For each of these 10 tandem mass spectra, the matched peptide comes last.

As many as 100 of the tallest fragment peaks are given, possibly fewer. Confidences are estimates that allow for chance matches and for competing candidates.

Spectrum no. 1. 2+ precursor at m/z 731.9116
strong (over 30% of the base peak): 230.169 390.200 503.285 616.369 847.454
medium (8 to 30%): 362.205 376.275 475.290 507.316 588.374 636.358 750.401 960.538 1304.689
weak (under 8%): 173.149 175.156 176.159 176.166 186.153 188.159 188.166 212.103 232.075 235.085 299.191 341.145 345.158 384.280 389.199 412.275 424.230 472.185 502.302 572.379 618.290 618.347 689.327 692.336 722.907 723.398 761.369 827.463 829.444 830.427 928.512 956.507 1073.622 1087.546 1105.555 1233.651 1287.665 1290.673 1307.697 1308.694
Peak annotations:
376.275 → y1 +K(tmt)
507.316 → y2 +M
636.358 → y3 +E
750.401 → y4 +N
847.454 → y5 +P
424.230 → y5(2+)
960.538 → y6 +I
1073.622 → y7 +I
390.200 → b1 +(tmt)-C(cam)
503.285 → b2 +I
616.369 → b3 +I
827.463 → b5 +PN
956.507 → b6 +E
1087.546 → b7 +M
618.347 → y3-18
829.444 → y5-18
830.427 → y5-17
362.205 → a1
475.290 → a2
588.374 → a3
928.512 → a6
722.907 → p-18(2+)
723.398 → p-17(2+)
212.103 → PN internal
341.145 → PNE internal
472.185 → PNEM internal
230.169 → whole tag
Peptide: (tmt)-C(cam)IIPNEMK(tmt), near certain, 99%

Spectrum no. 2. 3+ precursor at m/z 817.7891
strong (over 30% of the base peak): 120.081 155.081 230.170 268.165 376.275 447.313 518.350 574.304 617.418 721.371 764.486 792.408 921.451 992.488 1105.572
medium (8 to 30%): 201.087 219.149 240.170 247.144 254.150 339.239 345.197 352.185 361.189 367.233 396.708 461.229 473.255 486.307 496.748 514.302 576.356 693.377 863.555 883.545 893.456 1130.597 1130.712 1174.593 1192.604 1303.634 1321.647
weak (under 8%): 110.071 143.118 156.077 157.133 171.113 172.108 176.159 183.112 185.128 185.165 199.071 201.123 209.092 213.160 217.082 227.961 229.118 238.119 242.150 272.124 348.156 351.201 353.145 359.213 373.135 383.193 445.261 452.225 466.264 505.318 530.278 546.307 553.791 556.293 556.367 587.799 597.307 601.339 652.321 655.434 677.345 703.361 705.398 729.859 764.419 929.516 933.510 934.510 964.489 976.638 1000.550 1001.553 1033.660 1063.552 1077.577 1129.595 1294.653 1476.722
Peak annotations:
376.275 → y1 +K(tmt)
447.313 → y2 +A
518.350 → y3 +A
617.418 → y4 +V
764.486 → y5 +F
863.555 → y6 +V
976.638 → y7 +L
1033.660 → y8 +G
1130.712 → y9 +P
345.197 → b1 +(tmt)-D
473.255 → b2 +Q
574.304 → b3 +T
721.371 → b4 +F
792.408 → b5 +A
921.451 → b6 +E
992.488 → b7 +A
1105.572 → b8 +L
1192.604 → b9 +S
1321.647 → b10 +E
556.293 → b3-18
703.361 → b4-18
1174.593 → b9-18
1303.634 → b10-18
445.261 → a2
546.307 → a3
693.377 → a4
893.456 → a6
964.489 → a7
1077.577 → a8
143.118 → GL-28 internal
155.081 → PG internal
157.133 → AL-28 internal
171.113 → GL internal
183.112 → LS-18 internal
185.128 → AL internal
185.165 → LV-28 internal
199.071 → SE-18 internal
201.087 → AE internal
201.123 → LS internal
213.160 → LV internal
217.082 → SE internal
219.149 → VF-28 internal
242.150 → VAA internal
247.144 → VF internal
268.165 → PGL internal
272.124 → AEA internal
348.156 → FAE internal
367.233 → PGLV internal
514.302 → PGLVF internal
120.081 → imm F
230.170 → whole tag
Peptide: (tmt)-DQTFAEALSEPGLVFVAAK(tmt), near certain, 99%

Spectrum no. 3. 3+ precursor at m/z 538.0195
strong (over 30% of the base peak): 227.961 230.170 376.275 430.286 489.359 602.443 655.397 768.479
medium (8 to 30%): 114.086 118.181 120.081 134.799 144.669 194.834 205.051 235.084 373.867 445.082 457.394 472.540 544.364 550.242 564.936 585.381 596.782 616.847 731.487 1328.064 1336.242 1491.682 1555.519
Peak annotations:
376.275 → y1 +K(tmt)
489.359 → y2 +I
602.443 → y3 +L
731.487 → y4 +E
430.286 → b2 +(tmt)-IS
655.397 → b4 +PQ
768.479 → b5 +I
230.170 → whole tag
Peptide: (tmt)-ISPQILELIK(tmt), near certain, 99%

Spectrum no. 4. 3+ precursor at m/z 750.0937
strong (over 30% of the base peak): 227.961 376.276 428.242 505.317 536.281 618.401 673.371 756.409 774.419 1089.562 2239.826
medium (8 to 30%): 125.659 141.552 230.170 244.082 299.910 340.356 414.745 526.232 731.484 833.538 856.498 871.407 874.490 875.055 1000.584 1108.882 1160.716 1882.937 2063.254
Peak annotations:
376.276 → y1 +K(tmt)
505.317 → y2 +E
618.401 → y3 +I
731.484 → y4 +L
673.371 → b5
774.419 → b6 +T
1089.562 → b9 +VTD
756.409 → b6-18
230.170 → whole tag
Peptide: (tmt)-VASDATVTDVIDTLIEK(tmt), very likely, 90%

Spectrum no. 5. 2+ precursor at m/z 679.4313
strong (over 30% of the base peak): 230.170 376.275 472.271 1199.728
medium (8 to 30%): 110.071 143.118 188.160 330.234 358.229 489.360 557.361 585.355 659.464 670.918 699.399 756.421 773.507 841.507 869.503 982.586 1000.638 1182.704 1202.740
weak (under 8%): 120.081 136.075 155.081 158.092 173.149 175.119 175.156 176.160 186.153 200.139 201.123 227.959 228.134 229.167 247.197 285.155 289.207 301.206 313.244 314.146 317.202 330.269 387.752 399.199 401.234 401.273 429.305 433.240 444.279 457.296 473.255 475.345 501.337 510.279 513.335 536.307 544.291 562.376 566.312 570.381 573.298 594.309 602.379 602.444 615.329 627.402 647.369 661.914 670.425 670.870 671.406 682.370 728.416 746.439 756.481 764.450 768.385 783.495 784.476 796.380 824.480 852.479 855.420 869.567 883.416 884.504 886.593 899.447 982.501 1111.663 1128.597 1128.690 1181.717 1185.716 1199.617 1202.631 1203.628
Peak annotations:
376.275 → y1 +K(tmt)
489.360 → y2 +I
602.444 → y3 +I
659.464 → y4 +G
330.234 → y4(2+)
773.507 → y5 +N
886.593 → y6 +I
1000.638 → y7 +N
358.229 → b1 +(tmt)-Q
472.271 → b2 +N
585.355 → b3 +I
699.399 → b4 +N
756.421 → b5 +G
869.503 → b6 +I
982.586 → b7 +I
756.481 → y5-17
869.567 → y6-17
682.370 → b4-17
852.479 → b6-17
444.279 → a2
557.361 → a3
671.406 → a4
841.507 → a6
670.425 → p-18(2+)
670.918 → p-17(2+)
200.139 → NI-28 internal
228.134 → NI internal
285.155 → ING internal
399.199 → NING internal
230.170 → whole tag
Peptide: (tmt)-QNINGIIK(tmt), near certain, 99%

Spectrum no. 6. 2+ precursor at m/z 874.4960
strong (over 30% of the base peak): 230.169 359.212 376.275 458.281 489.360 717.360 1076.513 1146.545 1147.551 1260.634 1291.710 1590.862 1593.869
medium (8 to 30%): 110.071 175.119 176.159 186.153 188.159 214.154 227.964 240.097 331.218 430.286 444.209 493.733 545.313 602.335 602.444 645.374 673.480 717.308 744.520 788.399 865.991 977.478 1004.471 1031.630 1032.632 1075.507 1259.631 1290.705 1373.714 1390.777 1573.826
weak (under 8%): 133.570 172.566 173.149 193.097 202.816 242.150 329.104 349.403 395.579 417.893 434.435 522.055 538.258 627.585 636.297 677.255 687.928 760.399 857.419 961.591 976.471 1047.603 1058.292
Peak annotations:
376.275 → y1 +K(tmt)
489.360 → y2 +L
602.444 → y3 +L
673.480 → y4 +A
744.520 → y5 +A
1031.630 → y8 +ASE
1290.705 → y11 +SGD
359.212 → b1 +(tmt)-E
458.281 → b2 +V
545.313 → b3 +S
602.335 → b4 +G
717.360 → b5 +D
788.399 → b6 +A
1004.471 → b8 +SE
1075.507 → b9 +A
1146.545 → b10 +A
1259.631 → b11 +L
857.419 → b7-18
331.218 → a1
430.286 → a2
760.399 → a6
976.471 → a8
230.169 → whole tag
1032.632 → y8+i
Peptide: (tmt)-EVSGDASEAALLK(tmt), near certain, 99%

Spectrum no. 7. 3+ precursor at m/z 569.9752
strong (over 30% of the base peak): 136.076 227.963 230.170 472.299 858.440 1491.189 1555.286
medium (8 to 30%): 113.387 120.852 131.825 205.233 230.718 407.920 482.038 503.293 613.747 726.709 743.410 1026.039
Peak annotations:
503.293 → y4
472.299 → b2 +(tmt)-IE
743.410 → b5 +AAE
858.440 → b6 +D
136.076 → imm Y
230.170 → whole tag
Peptide: (tmt)-IEAAEDIAYQLSR, very likely, 90%

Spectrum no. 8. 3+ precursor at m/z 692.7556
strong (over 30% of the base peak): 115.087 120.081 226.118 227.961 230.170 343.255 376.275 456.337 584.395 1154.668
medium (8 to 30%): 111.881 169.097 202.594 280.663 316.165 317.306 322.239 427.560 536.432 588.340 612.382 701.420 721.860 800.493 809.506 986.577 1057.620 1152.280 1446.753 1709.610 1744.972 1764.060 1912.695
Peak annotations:
612.382 → y5
986.577 → y8 +FLN
1057.620 → y9 +A
1154.668 → y10 +P
343.255 → b1 +(tmt)-I
456.337 → b2 +I
584.395 → b3 +Q
809.506 → b5 +PQ
169.097 → PA internal
226.118 → QP internal
316.165 → PAF internal
120.081 → imm F
230.170 → whole tag
Peptide: (tmt)-IIQPQLPAFLNPQLVR, near certain, 99%

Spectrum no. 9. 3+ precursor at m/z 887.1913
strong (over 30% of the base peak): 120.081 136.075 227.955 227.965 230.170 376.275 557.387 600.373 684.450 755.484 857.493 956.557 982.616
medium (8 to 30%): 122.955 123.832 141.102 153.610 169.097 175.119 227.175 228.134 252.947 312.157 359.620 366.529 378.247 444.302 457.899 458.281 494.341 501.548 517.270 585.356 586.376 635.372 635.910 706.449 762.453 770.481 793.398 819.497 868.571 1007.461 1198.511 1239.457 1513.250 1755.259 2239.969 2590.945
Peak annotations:
376.275 → y1 +K(tmt)
635.372 → y3 +MQ
819.497 → y5 +AL
458.281 → b2 +(tmt)-EV
684.450 → b4 +LI
755.484 → b5 +A
868.571 → b6 +L
982.616 → b7 +N
136.075 → imm Y
230.170 → whole tag
Peptide: (tmt)-EVLIALNLVSEPAYVALMQK(tmt), very likely, 90%

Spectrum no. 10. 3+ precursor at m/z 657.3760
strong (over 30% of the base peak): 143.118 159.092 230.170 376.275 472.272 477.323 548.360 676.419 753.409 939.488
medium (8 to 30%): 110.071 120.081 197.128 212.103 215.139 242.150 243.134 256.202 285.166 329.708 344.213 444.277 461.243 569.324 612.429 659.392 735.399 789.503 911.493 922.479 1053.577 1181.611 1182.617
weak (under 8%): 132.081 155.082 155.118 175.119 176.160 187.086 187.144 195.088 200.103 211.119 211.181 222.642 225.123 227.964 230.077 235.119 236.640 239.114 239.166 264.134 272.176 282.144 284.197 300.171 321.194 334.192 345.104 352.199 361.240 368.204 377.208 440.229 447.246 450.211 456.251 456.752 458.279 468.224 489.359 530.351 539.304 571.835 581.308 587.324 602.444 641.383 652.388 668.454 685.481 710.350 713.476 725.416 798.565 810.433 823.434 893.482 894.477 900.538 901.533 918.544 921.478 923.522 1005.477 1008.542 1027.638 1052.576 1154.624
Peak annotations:
376.275 → y1 +K(tmt)
477.323 → y2 +T
239.166 → y2(2+)
548.360 → y3 +A
676.419 → y4 +Q
789.503 → y5 +L
918.544 → y6 +E
344.213 → b1 +(tmt)-N
472.272 → b2 +Q
569.324 → b3 +P
753.409 → b5 +PS
939.488 → b6 +W
1052.576 → b7 +L
1181.611 → b8 +E
530.351 → y3-18
659.392 → y4-17
329.708 → y4-18(2+)
900.538 → y6-18
735.399 → b5-18
921.478 → b6-18
444.277 → a2
725.416 → a5
911.493 → a6
200.103 → QA internal
215.139 → LE-28 internal
225.123 → LE-18 internal
242.150 → LQ internal
243.134 → LE internal
264.134 → PPS-18 internal
272.176 → WL-28 internal
282.144 → PPS internal
300.171 → WL internal
468.224 → PPSW internal
581.308 → PPSWL internal
710.350 → PPSWLE internal
159.092 → imm W
230.170 → whole tag
1182.617 → b8+i
Peptide: (tmt)-NQPPSWLELQATK(tmt), near certain, 99%

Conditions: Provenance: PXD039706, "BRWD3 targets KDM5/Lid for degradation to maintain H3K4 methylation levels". Sample source (organism): Drosophila melanogaster. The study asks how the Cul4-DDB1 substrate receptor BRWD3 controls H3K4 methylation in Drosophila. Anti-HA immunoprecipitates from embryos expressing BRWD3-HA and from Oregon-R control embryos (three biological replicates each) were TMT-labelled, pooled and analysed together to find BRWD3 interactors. Protease for the digest: trypsin. Tandem mass spectra were obtained on Orbitrap Fusion by means of HCD fragmentation.